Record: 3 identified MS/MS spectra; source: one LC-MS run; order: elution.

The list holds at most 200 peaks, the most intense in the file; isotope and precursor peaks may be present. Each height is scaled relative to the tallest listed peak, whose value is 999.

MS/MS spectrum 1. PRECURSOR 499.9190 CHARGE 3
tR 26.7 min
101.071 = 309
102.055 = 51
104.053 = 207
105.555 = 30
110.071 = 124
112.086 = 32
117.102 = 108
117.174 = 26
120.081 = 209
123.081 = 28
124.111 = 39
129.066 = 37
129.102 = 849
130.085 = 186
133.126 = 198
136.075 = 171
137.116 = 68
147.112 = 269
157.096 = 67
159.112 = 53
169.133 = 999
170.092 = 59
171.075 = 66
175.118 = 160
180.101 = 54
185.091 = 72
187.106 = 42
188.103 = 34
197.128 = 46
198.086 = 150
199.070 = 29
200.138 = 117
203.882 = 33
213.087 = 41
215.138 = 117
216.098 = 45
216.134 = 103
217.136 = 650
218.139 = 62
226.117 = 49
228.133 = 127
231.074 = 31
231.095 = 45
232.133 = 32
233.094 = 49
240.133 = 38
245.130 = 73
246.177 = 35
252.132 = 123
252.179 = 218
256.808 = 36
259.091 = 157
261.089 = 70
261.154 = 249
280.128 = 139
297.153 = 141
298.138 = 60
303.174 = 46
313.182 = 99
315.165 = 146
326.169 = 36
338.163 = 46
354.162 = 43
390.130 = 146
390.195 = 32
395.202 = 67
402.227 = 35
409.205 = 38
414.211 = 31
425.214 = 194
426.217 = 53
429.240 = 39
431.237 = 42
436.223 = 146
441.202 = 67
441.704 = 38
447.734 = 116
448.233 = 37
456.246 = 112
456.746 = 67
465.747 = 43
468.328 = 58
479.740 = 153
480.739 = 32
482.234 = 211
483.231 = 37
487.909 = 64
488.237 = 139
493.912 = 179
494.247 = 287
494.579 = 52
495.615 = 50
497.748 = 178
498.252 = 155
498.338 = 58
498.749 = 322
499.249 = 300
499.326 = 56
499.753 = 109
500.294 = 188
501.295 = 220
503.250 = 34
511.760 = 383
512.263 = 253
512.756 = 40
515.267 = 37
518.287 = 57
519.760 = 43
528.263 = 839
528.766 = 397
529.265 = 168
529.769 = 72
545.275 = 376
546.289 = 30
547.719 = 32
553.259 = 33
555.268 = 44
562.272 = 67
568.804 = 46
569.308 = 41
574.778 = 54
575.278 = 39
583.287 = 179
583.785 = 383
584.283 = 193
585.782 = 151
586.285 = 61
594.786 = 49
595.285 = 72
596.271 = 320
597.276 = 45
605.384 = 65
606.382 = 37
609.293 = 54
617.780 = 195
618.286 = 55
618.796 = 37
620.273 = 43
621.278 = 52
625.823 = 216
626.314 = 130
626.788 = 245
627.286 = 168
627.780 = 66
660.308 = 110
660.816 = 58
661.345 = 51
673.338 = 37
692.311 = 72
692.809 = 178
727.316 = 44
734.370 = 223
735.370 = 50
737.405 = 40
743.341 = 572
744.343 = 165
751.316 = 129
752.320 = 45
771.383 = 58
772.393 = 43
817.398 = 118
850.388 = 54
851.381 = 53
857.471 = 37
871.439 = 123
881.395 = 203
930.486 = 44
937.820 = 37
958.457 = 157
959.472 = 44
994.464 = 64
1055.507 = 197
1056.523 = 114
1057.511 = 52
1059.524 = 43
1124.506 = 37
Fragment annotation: [(175.118, "y1 +R"), (395.202, "y3 +YG"), (482.234, "y4 +S"), (596.271, "y5 +N"), (743.341, "y6 +F"), (871.439, "y7 +K"), (436.223, "y7++"), (958.457, "y8 +S"), (479.740, "y8++"), (1055.507, "y9 +P"), (528.263, "y9++"), (216.098, "b2 +QS"), (315.165, "b3 +V"), (583.287, "y10-H2O++"), (583.785, "y10-NH3++"), (198.086, "b2-H2O"), (199.070, "b2-NH3"), (297.153, "b3-H2O"), (298.138, "b3-NH3"), (425.214, "b4-H2O"), (609.293, "b6-H2O"), (101.071, "a1"), (188.103, "a2"), (493.912, "parent-H2O+++"), (494.247, "parent-NH3+++"), (112.086, "R-NH3 immonium"), (120.081, "F immonium"), (136.075, "Y immonium"), (426.217, "b4-H2O iso1"), (494.579, "parent-NH3+++ iso1"), (528.766, "y9++ iso1"), (529.265, "y9++ iso2"), (529.769, "y9++ iso3"), (584.283, "y10-NH3++ iso1"), (597.276, "y5 iso1"), (744.343, "y6 iso1")]
Peptide call: QSVQPSKFNSYGR
P(correct): 0.99

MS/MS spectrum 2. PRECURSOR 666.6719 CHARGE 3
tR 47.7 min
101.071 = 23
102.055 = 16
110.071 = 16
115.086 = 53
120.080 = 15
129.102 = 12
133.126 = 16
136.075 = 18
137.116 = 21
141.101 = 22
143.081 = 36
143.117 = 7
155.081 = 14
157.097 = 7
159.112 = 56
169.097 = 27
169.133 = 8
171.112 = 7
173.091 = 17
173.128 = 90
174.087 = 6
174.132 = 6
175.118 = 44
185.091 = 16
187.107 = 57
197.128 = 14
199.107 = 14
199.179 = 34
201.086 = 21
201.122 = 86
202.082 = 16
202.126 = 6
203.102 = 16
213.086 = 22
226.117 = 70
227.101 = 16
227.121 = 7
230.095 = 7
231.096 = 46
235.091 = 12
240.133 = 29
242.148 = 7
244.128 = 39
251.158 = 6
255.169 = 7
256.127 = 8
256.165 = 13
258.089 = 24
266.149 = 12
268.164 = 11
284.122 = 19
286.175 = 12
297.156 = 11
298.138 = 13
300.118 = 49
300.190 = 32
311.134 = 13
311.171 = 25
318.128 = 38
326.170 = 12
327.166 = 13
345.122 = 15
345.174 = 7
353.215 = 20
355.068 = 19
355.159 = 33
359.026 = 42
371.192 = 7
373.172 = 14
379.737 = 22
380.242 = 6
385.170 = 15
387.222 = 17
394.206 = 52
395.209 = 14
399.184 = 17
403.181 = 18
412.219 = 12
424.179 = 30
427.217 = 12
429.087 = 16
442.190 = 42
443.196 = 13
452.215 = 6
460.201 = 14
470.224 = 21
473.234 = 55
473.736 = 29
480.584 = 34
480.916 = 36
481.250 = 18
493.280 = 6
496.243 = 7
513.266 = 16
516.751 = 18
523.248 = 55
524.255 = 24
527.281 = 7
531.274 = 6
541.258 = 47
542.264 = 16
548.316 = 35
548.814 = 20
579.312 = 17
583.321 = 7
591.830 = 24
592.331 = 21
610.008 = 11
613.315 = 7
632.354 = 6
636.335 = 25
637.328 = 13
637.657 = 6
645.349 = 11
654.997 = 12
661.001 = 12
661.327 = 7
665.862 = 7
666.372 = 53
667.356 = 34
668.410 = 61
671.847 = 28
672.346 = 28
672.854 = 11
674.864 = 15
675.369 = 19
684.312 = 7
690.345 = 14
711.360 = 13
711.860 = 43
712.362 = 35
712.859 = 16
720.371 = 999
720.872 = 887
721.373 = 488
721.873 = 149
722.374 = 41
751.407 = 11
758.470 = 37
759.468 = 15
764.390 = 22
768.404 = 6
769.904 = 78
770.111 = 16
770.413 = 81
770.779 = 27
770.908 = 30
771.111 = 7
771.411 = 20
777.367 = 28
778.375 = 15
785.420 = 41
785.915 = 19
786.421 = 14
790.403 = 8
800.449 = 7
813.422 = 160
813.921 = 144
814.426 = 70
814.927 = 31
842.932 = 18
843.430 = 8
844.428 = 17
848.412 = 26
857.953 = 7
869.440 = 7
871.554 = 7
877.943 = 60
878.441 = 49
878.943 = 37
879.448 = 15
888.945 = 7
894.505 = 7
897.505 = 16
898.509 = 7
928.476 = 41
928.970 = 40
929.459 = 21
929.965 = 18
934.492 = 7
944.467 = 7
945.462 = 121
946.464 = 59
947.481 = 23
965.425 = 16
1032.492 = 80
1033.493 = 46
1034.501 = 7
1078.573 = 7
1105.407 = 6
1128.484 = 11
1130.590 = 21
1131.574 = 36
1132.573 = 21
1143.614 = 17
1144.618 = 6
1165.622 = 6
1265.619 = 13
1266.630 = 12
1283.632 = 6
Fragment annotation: [(175.118, "y1 +R"), (548.316, "y10++"), (591.830, "y11++ +S"), (671.847, "y12++ +C(cam)"), (720.371, "y13++ +P"), (769.904, "y14++ +V"), (813.422, "y15++ +S"), (877.943, "y16++ +E"), (928.476, "y17++ +T"), (143.081, "b2 +AA"), (244.128, "b3 +T"), (373.172, "b4 +E"), (460.201, "b5 +S"), (894.505, "y8-NH3"), (1165.622, "y11-NH3"), (583.321, "y11-NH3++"), (711.360, "y13-H2O++"), (711.860, "y13-NH3++"), (869.440, "y16-NH3++"), (226.117, "b3-H2O"), (355.159, "b4-H2O"), (442.190, "b5-H2O"), (541.258, "b6-H2O"), (115.086, "a2"), (345.174, "a4"), (661.001, "parent-NH3+++"), (155.081, "int. AT-H2O"), (157.097, "int. SP-CO"), (159.112, "int. SV-CO"), (169.097, "int. SV-H2O"), (169.133, "int. VP-CO"), (173.091, "int. AT"), (185.091, "int. SP"), (187.107, "int. SV"), (197.128, "int. VP"), (203.102, "int. TE-CO"), (213.086, "int. TE-H2O"), (230.095, "int. PC(cam)-CO"), (231.096, "int. TE"), (242.148, "int. LAG"), (258.089, "int. PC(cam)"), (300.118, "int. TES-H2O"), (318.128, "int. TES"), (345.122, "int. PC(cam)S"), (371.192, "int. LAGE"), (102.055, "E immonium"), (227.121, "b3-H2O iso1"), (443.196, "b5-H2O iso1"), (542.264, "b6-H2O iso1"), (548.814, "y10++ iso1"), (592.331, "y11++ iso1"), (672.346, "y12++ iso1"), (712.362, "y13-NH3++ iso1"), (712.859, "y13-NH3++ iso2"), (720.872, "y13++ iso1"), (721.373, "y13++ iso2"), (721.873, "y13++ iso3"), (813.921, "y15++ iso1"), (814.426, "y15++ iso2"), (814.927, "y15++ iso3"), (878.441, "y16++ iso1"), (878.943, "y16++ iso2"), (879.448, "y16++ iso3"), (928.970, "y17++ iso1")]
Peptide call: AATESVPC(cam)SPSPLAGEIRR
P(correct): 0.99

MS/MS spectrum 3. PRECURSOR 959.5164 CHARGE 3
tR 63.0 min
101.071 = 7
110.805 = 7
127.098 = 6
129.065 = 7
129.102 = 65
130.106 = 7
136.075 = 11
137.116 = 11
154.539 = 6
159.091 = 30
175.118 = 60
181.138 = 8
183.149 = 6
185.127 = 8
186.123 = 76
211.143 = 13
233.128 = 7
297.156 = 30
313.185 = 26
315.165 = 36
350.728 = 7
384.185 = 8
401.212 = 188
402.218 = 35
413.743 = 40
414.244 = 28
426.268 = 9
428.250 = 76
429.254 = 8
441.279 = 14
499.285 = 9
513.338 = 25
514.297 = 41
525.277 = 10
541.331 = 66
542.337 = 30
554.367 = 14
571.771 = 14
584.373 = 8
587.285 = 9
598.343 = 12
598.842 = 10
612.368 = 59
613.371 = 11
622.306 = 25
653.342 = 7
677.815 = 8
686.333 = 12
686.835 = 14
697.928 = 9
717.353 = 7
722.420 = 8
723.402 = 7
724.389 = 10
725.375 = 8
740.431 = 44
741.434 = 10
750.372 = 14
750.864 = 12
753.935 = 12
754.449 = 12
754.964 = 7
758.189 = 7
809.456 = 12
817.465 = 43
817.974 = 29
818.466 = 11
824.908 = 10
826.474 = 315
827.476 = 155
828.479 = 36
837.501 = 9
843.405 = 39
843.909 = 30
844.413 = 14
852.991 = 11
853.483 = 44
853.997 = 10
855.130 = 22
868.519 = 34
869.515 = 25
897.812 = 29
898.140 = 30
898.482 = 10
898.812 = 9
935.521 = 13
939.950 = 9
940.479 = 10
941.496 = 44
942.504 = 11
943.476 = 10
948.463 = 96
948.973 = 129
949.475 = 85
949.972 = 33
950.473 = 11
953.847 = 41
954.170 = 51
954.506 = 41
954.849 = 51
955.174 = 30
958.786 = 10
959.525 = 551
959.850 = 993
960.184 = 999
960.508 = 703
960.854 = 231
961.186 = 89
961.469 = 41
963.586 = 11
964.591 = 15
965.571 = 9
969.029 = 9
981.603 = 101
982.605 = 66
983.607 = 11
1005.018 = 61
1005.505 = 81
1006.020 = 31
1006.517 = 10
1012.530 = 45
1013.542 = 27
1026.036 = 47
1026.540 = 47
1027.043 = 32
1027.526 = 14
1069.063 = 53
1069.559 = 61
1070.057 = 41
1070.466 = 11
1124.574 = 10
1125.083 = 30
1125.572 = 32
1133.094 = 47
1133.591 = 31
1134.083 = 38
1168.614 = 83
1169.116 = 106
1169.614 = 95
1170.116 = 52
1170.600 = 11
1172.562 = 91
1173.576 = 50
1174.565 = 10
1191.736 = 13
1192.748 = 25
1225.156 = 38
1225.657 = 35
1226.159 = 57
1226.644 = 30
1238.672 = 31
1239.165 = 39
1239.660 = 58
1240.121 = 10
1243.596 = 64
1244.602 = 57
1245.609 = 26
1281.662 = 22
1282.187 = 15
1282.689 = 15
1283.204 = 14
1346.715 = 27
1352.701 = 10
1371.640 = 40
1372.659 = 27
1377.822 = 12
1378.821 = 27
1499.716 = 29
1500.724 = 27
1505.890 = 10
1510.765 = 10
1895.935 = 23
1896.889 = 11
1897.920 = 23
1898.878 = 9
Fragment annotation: [(175.118, "y1 +R"), (401.212, "y3 +PE"), (514.297, "y4 +I"), (826.474, "y7 +PSK"), (413.743, "y7++"), (941.496, "y8 +D"), (1012.530, "y9 +A"), (1172.562, "y10 +C(cam)"), (1243.596, "y11 +A"), (622.306, "y11++"), (1371.640, "y12 +Q"), (686.333, "y12++"), (1499.716, "y13 +Q"), (750.372, "y13++"), (843.405, "y14++ +W"), (1895.935, "y16 +PL"), (948.463, "y16++"), (1005.018, "y17++ +L"), (1069.063, "y18++ +K"), (1133.094, "y19++ +Q"), (1168.614, "y20++ +A"), (1225.156, "y21++ +L"), (897.812, "y23+++ +EL"), (186.123, "b2 +GK"), (315.165, "b3 +E"), (428.250, "b4 +L"), (541.331, "b5 +L"), (612.368, "b6 +A"), (740.431, "b7 +Q"), (868.519, "b8 +K"), (981.603, "b9 +L"), (1191.736, "b11 +PL"), (1377.822, "b12 +W"), (1505.890, "b13 +Q"), (817.465, "b14++ +Q"), (852.991, "b15++ +A"), (1026.036, "b18++ +C(cam)AD"), (1238.672, "b22++"), (384.185, "y3-NH3"), (313.185, "y5-NH3++"), (809.456, "y7-NH3"), (677.815, "y12-NH3++"), (939.950, "y16-NH3++"), (1124.574, "y19-NH3++"), (297.156, "b3-H2O"), (722.420, "b7-H2O"), (723.402, "b7-NH3"), (963.586, "b9-H2O"), (964.591, "b9-NH3"), (513.338, "a5"), (584.373, "a6"), (953.847, "parent-NH3+++"), (183.149, "int. LP-CO"), (185.127, "int. LA"), (211.143, "int. LP"), (426.268, "int. LLAQ"), (441.279, "int. LAQK"), (525.277, "int. PLWQ"), (653.342, "int. PLWQQ"), (101.071, "Q immonium"), (159.091, "W immonium"), (402.218, "y3 iso1"), (414.244, "y7++ iso1"), (429.254, "b4 iso1"), (542.337, "b5 iso1"), (613.371, "b6 iso1"), (686.835, "y12++ iso1"), (741.434, "b7 iso1"), (817.974, "b14++ iso1"), (827.476, "y7 iso1"), (828.479, "y7 iso2"), (843.909, "y14++ iso1"), (844.413, "y14++ iso2"), (869.515, "b8 iso1"), (898.140, "y23+++ iso1"), (898.482, "y23+++ iso2"), (898.812, "y23+++ iso3"), (942.504, "y8 iso1"), (948.973, "y16++ iso1"), (949.475, "y16++ iso2"), (949.972, "y16++ iso3"), (982.605, "b9 iso1"), (983.607, "b9 iso2"), (1013.542, "y9 iso1"), (1026.540, "b18++ iso1"), (1027.043, "b18++ iso2"), (1069.559, "y18++ iso1"), (1070.057, "y18++ iso2"), (1133.591, "y19++ iso1"), (1134.083, "y19++ iso2"), (1169.116, "y20++ iso1"), (1169.614, "y20++ iso2"), (1170.116, "y20++ iso3"), (1225.657, "y21++ iso1"), (1226.159, "y21++ iso2"), (1239.165, "b22++ iso1"), (1239.660, "b22++ iso2"), (1244.602, "y11 iso1"), (1245.609, "y11 iso2"), (1500.724, "y13 iso1")]
Peptide call: GKELLAQKLPLWQQAC(cam)ADPSKIPER
P(correct): 0.99

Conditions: This one is from Homo sapiens. Experimental condition: extract: whole proteome; method: triplex SILAC (light/medium/heavy), basic reversed-phase fractionation, Q Exactive; silac mix: light lenalidomide 1 uM, medium lenalidomide 10 uM, heavy DMSO; fraction: 21. The protease used was trypsin. Precursors were fragmented using HCD.